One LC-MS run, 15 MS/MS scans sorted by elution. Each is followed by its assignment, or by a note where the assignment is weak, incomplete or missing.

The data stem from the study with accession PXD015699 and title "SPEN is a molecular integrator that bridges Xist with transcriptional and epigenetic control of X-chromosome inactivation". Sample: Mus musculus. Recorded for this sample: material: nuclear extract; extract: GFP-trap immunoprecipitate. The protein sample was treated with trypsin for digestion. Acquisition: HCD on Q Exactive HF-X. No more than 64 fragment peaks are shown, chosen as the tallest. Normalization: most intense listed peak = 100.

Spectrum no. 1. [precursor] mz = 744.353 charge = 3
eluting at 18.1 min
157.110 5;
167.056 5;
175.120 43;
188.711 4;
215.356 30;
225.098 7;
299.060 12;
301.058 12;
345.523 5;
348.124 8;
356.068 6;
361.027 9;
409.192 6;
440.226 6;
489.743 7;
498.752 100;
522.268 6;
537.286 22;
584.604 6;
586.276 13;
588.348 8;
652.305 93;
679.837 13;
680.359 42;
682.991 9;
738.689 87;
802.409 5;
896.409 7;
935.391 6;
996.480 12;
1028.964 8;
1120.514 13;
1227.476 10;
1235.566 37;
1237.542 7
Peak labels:
- y1 +R, 175.120
- y7, 802.409
- y9 +GH, 996.480
- y9²⁺, 498.752
- y16²⁺, 896.409
- b4, 440.226
- b5 +P, 537.286
- b6 +D, 652.305
- b10, 1120.514
- b11 +D, 1235.566
- b19²⁺, 1028.964
- y1-H2O, 157.110
- y9-H2O²⁺, 489.743
- parent-NH3³⁺, 738.689
- internal HS, 225.098
Sequence: DAPRPDHPPHDGHSPASRER [0.90]

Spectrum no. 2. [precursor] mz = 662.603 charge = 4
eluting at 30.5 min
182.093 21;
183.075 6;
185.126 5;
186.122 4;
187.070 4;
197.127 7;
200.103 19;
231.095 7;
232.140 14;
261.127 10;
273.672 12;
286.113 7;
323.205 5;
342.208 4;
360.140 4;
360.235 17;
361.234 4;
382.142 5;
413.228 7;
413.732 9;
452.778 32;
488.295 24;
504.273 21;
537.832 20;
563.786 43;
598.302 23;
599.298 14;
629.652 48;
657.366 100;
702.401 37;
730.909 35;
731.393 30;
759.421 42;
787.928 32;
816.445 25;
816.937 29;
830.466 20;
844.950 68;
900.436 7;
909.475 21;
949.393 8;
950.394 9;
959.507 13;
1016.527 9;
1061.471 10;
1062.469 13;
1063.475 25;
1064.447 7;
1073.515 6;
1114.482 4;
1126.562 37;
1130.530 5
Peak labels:
- y2 +GR, 232.140
- y8²⁺, 452.778
- y9²⁺ +A, 488.295
- y10²⁺ +V, 537.832
- y15²⁺, 702.401
- y16²⁺ +G, 730.909
- y17²⁺ +G, 759.421
- y18²⁺ +G, 787.928
- y19²⁺ +G, 816.445
- y20²⁺ +G, 844.950
- y21²⁺ +E, 909.475
- b8, 830.466
- b9 +E, 959.507
- b10 +G, 1016.527
- b7-H2O²⁺, 342.208
- internal EG, 187.070
- internal TEE, 360.140
Sequence: KVASTLTEEGGGGGGGGGTVAPPKPPRGR [0.90]

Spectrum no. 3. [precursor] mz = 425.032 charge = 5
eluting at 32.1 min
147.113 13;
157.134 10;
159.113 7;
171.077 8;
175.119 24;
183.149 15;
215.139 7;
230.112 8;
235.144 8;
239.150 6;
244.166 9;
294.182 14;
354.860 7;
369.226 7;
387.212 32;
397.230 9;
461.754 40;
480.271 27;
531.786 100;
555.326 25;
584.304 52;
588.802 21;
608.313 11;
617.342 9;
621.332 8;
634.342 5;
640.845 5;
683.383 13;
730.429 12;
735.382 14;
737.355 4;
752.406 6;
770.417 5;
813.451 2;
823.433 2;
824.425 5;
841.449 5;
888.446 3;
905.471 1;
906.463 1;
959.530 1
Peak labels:
- y1 +R, 175.119
- y3 +PP, 369.226
- y7²⁺, 461.754
- y10²⁺ +GST, 584.304
- y11²⁺ +L, 640.845
- b6, 683.383
- b7 +S, 770.417
- b8 +A, 841.449
- y7-NH3, 905.471
- b2-NH3, 239.150
- b7-H2O, 752.406
- b8-NH3, 824.425
Sequence: VRVVDNSALGSTPYHRPPR [0.90]

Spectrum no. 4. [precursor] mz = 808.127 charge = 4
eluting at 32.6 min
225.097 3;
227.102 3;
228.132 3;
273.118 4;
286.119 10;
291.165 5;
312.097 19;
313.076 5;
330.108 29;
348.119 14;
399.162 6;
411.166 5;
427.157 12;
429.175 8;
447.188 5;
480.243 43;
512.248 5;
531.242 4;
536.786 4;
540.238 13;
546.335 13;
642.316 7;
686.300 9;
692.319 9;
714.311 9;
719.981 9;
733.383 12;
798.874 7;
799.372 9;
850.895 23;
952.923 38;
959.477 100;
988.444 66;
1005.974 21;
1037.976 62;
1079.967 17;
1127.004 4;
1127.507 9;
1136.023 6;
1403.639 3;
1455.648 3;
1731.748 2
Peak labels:
- y3 +SGK, 291.165
- y7, 733.383
- y9 +PE, 959.477
- y9²⁺, 480.243
- y10²⁺ +L, 536.786
- y18²⁺, 988.444
- b4, 427.157
- b5 +L, 540.238
- b19³⁺, 686.300
- b20³⁺ +T, 719.981
- b21²⁺ +L, 1136.023
- y5-NH3, 531.242
- b21-H2O²⁺, 1127.004
- b21-NH3²⁺, 1127.507
- a4, 399.162
- a5, 512.248
- internal SH, 225.097
- internal PE, 227.102
- internal NL, 228.132
Sequence: SDSHLGAYSAHKSENLEDDTLPEGKQESGK [0.90]

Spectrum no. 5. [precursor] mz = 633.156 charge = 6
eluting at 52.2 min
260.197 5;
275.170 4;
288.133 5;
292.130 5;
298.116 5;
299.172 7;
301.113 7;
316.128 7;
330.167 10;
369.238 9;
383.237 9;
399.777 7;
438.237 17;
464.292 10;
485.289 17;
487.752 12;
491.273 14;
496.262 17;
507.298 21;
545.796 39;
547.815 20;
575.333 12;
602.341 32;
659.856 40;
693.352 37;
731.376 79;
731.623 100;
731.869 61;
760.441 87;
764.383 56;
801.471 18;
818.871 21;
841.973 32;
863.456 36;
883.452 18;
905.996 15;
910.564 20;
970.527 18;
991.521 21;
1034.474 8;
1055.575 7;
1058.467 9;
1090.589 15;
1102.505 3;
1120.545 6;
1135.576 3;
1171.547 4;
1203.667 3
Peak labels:
- y8²⁺, 464.292
- y13²⁺, 760.441
- y13³⁺, 507.298
- y14²⁺ +Y, 841.973
- y15²⁺ +Q, 905.996
- y16²⁺ +E, 970.527
- y18²⁺ +GL, 1055.575
- b9, 883.452
- y8-NH3, 910.564
- b5-H2O, 438.237
- internal VAQ, 299.172
- internal GGAD, 301.113
- internal TEV, 330.167
Sequence: TVGPTEVAQVGGADEDGTGLEQYPTEHKPSVIVTRR [0.60] / none of these [0.40]

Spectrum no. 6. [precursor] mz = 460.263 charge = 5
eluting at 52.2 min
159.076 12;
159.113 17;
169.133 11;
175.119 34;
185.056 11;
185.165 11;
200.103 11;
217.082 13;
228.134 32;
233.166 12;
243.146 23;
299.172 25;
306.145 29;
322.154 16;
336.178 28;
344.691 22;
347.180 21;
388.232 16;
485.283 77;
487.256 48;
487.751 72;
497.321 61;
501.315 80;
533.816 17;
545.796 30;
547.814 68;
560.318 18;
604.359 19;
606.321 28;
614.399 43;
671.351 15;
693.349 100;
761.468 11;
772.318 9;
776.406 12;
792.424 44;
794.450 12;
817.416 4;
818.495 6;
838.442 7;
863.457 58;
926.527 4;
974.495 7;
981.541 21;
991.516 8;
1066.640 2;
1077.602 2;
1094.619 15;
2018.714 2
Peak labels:
- y1 +R, 175.119
- y5, 606.321
- y6 +S, 693.349
- y6²⁺, 347.180
- y7 +V, 792.424
- y8 +A, 863.457
- y9 +Q, 991.516
- y10²⁺ +V, 545.796
- b10, 981.541
- b11 +L, 1094.619
- b11²⁺, 547.814
- b12²⁺ +I, 604.359
- y9-NH3, 974.495
- y9-H2O²⁺, 487.256
- y9-NH3²⁺, 487.751
- b11-NH3, 1077.602
- internal QA, 200.103
- internal SE, 217.082
- internal VQ, 228.134
- internal VQA, 299.172
Sequence: KKPAGPSVSELIVQAVSSSKER [0.90]

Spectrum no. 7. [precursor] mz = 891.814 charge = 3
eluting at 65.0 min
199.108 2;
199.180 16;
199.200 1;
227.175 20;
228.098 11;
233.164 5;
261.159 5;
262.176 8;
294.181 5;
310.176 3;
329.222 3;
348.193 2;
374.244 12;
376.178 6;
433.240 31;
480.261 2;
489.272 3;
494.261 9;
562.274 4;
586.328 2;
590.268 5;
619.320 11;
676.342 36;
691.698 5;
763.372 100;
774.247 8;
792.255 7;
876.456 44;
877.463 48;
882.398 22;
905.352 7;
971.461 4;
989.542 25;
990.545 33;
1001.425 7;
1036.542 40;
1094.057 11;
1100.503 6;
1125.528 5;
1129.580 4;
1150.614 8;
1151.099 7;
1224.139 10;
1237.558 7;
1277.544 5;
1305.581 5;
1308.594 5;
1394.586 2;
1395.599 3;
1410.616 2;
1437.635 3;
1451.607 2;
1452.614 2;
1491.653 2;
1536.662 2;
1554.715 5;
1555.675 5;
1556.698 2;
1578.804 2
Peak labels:
- y2 +YK, 310.176
- y3²⁺ +S, 199.108
- y4 +P, 494.261
- y19²⁺, 1036.542
- y20²⁺ +D, 1094.057
- y22²⁺ +FL, 1224.139
- b2 +IL, 227.175
- b3 +F, 374.244
- a2, 199.180
Sequence: ILFLDPSGKVRPEIINESGNPSYK [0.90]

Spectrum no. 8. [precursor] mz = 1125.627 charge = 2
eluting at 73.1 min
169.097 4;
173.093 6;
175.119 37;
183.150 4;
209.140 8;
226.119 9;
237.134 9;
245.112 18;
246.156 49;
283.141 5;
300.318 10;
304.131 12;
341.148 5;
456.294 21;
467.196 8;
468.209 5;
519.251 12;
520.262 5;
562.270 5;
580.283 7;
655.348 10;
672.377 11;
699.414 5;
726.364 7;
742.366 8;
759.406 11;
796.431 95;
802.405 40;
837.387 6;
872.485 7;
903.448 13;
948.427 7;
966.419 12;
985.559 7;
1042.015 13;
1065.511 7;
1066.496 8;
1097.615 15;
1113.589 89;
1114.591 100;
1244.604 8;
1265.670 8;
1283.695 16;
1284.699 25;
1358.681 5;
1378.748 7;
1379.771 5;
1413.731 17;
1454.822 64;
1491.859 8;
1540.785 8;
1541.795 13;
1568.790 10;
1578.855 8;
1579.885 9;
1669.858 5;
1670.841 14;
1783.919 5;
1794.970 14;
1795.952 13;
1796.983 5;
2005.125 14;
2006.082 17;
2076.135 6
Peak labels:
- y1 +R, 175.119
- y2 +A, 246.156
- y6, 672.377
- y7 +S, 759.406
- y8 +L, 872.485
- y9 +I, 985.559
- y14, 1454.822
- y17 +PQD, 1794.970
- b4, 456.294
- b7 +PQD, 796.431
- b12, 1265.670
- b13 +I, 1378.748
- b14 +L, 1491.859
- b15 +S, 1578.855
- b19, 2005.125
- b20 +A, 2076.135
- y6-NH3, 655.348
- y7-NH3, 742.366
- internal PQD, 341.148
Sequence: LVSRPQDALEGVILSPSLEAR [0.90]

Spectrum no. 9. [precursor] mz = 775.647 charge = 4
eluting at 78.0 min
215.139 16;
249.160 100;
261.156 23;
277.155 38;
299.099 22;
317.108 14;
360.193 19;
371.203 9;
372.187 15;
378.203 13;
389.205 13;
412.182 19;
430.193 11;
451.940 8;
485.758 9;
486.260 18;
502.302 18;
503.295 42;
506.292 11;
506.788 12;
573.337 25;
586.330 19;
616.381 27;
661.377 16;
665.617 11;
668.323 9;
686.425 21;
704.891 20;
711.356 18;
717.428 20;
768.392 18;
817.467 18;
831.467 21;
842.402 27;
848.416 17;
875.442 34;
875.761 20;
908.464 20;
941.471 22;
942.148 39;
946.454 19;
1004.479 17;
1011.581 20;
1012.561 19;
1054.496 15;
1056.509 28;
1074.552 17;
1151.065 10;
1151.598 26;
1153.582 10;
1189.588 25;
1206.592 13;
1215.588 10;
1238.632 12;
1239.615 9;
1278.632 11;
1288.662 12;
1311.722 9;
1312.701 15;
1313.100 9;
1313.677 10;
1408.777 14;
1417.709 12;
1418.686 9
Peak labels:
- y2 +NK, 261.156
- y4 +IQ, 502.302
- y5 +A, 573.337
- y6 +L, 686.425
- y7 +M, 817.467
- y9 +EQ, 1074.552
- y10 +D, 1189.588
- y11 +V, 1288.662
- y12 +E, 1417.709
- b2 +YL, 277.155
- b3 +T, 378.203
- y3-H2O, 371.203
- y3-NH3, 372.187
- b3-H2O, 360.193
- a2, 249.160
Sequence: YLTVATVFRGPMSMKEVDEQMLAIQNK [0.90]
Further peaks fit a co-eluting peptide: DNSILPPLDKEKGETLLSPLVMCGPHGLK (4+), giving b3 317.108, b4 430.193, y8 842.402, y9 941.471

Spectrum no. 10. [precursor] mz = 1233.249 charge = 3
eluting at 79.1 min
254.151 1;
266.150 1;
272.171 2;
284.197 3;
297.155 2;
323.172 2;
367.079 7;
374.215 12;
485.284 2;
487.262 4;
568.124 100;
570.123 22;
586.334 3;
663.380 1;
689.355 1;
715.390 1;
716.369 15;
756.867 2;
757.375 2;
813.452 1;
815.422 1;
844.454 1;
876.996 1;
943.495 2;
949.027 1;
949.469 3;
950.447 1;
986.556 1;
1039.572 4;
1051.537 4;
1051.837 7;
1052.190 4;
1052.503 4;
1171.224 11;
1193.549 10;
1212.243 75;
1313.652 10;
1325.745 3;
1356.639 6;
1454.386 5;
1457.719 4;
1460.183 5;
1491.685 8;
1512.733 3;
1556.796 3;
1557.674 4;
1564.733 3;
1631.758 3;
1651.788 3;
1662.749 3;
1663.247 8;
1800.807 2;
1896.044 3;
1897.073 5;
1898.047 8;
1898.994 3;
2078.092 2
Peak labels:
- y4, 374.215
- y8, 716.369
- y15, 1356.639
- y19, 1800.807
- y35³⁺, 1171.224
- b7, 815.422
- b12, 1313.652
- b18²⁺, 949.469
- b29²⁺, 1491.685
- b33²⁺, 1662.749
- b33²⁺ isotope, 1663.247
Sequence: ADLMDRLQAALDNEAGGRPAM[+15.9949]EPGNGSLDLGGDAAGR [0.60] / none of these [0.40]

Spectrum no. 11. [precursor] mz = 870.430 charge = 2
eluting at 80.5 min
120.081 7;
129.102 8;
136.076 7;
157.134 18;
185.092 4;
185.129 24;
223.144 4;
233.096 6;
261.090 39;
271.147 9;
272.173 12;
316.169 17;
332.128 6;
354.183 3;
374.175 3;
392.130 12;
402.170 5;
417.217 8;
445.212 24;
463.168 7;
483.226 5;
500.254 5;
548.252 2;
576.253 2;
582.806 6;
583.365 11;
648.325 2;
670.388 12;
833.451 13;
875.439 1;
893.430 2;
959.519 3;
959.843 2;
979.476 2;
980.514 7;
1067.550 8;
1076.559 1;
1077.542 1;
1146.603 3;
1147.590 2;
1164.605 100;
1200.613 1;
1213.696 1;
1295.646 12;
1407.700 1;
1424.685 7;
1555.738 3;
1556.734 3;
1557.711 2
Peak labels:
- y2 +PR, 272.173
- y6, 670.388
- y7 +Y, 833.451
- y8 +F, 980.514
- y9 +S, 1067.550
- y10 +P, 1164.605
- y10²⁺, 582.806
- y11 +M, 1295.646
- y11²⁺, 648.325
- y12 +E, 1424.685
- y13 +M, 1555.738
- b2 +AI, 185.129
- b3 +M, 316.169
- b4 +E, 445.212
- b5 +M, 576.253
- y10-H2O, 1146.603
- a2, 157.134
- a4, 417.217
- internal PS, 185.092
- internal ME-CO, 233.096
- internal ME, 261.090
- internal IME, 374.175
- internal MEM, 392.130
- immonium F, 120.081
- immonium Y, 136.076
- y13 isotope, 1556.734
Sequence: AIMEMPSFYSPTLPR [0.99]

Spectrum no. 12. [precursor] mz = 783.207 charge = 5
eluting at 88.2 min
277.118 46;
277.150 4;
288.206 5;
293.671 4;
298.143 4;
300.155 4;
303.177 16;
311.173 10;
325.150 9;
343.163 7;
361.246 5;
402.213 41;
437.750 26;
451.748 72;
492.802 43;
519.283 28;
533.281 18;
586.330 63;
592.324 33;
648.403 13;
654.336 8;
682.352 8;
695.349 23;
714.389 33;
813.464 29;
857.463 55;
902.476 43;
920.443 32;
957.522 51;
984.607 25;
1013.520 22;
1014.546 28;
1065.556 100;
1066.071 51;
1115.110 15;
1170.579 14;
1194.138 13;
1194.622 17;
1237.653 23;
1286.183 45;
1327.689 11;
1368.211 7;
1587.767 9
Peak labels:
- y3 +TIK, 361.246
- y8, 984.607
- y8²⁺, 492.802
- y14²⁺, 857.463
- y16²⁺ +SI, 957.522
- y18²⁺ +CL, 1065.556
- y19²⁺ +V, 1115.110
- y21²⁺ +GT, 1194.138
- y22²⁺ +S, 1237.653
- y23²⁺ +P, 1286.183
- b2 +FE, 277.118
- internal PNV, 311.173
- internal PSGT, 343.163
- internal PPLFH, 592.324
Sequence: FEPPLFHPNVYPSGTVCLSILEEDKDWRPAITIK [0.90]

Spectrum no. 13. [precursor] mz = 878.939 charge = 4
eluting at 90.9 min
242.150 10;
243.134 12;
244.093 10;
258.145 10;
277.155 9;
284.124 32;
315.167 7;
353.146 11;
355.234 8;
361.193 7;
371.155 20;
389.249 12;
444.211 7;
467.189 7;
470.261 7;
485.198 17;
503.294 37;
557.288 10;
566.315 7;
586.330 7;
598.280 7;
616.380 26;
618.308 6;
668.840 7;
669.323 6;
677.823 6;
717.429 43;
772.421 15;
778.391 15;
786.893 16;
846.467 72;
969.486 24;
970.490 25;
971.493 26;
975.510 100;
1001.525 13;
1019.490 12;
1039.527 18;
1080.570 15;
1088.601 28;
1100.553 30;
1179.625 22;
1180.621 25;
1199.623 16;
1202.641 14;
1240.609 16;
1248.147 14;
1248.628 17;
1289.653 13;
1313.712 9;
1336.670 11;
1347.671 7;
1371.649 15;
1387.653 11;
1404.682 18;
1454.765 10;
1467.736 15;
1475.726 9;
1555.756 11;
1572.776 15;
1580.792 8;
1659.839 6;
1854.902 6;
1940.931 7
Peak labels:
- y3 +TLR, 389.249
- y4 +N, 503.294
- y5 +L, 616.380
- y6 +T, 717.429
- y7 +E, 846.467
- y8 +E, 975.510
- y9 +L, 1088.601
- y10 +N, 1202.641
- y11 +S, 1289.653
- y12 +D, 1404.682
- y13 +A, 1475.726
- y14 +P, 1572.776
- y14²⁺, 786.893
- y15 +S, 1659.839
- b3 +LLQ, 355.234
- b4 +D, 470.261
- b5 +S, 557.288
- b13, 1336.670
- b13²⁺, 668.840
- b14 +M, 1467.736
- b15 +I, 1580.792
- b19, 1940.931
- b20²⁺ +P, 1019.490
- y12-NH3, 1387.653
- y14-NH3, 1555.756
- y14-NH3²⁺, 778.391
- internal LQ, 242.150
- internal LE, 243.134
- internal QD, 244.093
- internal SLG, 258.145
- internal PAD, 284.124
- internal SNL, 315.167
- internal SPAD, 371.155
- internal PADSN, 485.198
- internal PADSNL, 598.280
Sequence: LLQDSLGGNSHTLMIACVSPADSNLEETLNTLR [0.99]

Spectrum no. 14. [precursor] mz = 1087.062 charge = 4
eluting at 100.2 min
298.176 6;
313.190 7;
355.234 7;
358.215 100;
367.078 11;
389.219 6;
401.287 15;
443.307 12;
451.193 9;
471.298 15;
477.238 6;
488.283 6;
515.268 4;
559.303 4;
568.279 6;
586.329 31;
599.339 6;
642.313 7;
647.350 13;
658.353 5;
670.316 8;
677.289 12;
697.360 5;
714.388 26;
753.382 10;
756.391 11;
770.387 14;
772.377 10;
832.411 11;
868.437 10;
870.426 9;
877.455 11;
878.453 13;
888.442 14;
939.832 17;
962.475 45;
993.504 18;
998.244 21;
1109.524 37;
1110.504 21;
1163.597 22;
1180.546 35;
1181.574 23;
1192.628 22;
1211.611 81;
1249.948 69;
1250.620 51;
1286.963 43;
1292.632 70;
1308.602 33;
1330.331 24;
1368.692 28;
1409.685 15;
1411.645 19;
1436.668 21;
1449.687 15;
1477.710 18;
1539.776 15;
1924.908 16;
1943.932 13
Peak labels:
- y3 +ILR, 401.287
- y5 +MD, 647.350
- y7 +MV, 877.455
- y9 +CE, 1109.524
- y10 +A, 1180.546
- y11 +Q, 1308.602
- y12 +Q, 1436.668
- y14²⁺ +KV, 832.411
- y16²⁺ +PY, 962.475
- b3 +MIL, 358.215
- b4 +I, 471.298
- b6 +QD, 714.388
- b6-NH3, 697.360
- b7-H2O, 753.382
- a4, 443.307
- internal LIQ, 355.234
- internal PYK, 389.219
- internal PYKV, 488.283
Sequence: MILIQDGSQNTNVDKPLRIIGDPYKVQQACEMVMDILR [0.90]

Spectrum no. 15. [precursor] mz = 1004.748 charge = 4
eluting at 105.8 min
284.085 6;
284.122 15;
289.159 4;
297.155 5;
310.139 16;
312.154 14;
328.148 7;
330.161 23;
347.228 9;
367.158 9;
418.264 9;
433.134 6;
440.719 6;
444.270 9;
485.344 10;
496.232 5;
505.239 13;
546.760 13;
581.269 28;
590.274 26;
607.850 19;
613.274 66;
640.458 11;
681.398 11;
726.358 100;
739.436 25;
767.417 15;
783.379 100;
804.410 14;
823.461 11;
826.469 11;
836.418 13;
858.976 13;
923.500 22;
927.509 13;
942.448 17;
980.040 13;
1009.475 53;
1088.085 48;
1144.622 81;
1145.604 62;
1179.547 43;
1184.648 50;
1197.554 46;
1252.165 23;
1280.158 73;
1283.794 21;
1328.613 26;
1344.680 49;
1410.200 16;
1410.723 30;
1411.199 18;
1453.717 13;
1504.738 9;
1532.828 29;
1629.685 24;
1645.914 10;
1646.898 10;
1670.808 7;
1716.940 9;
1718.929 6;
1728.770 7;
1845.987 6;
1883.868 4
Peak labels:
- y3 +LSK, 347.228
- y4 +A, 418.264
- y7 +EEQ, 804.410
- y11, 1184.648
- y14 +GYK, 1532.828
- y15 +L, 1645.914
- y15²⁺, 823.461
- y16 +A, 1716.940
- y16²⁺, 858.976
- y17 +E, 1845.987
- y17²⁺, 923.500
- y18²⁺ +L, 980.040
- y20²⁺ +DT, 1088.085
- y21²⁺ +L, 1144.622
- y27²⁺, 1453.717
- b2 +[+42.0106]-MR, 330.161
- b5 +GPE, 613.274
- b6 +L, 726.358
- b7 +G, 783.379
- b8²⁺ +P, 440.719
- b9 +E, 1009.475
- b9²⁺, 505.239
- b11 +TS, 1197.554
- b15, 1629.685
- b16 +V, 1728.770
- b9-H2O²⁺, 496.232
- b10-H2O²⁺, 546.760
- b11-H2O, 1179.547
- b11-H2O²⁺, 590.274
- internal GPE, 284.122
- internal PET-H2O, 310.139
- internal PET, 328.148
- internal MEGD, 433.134
Sequence: [+42.0106]-MRGPELGPETSMEGDVLDTLEALGYKGPLLEEQALSK [0.99]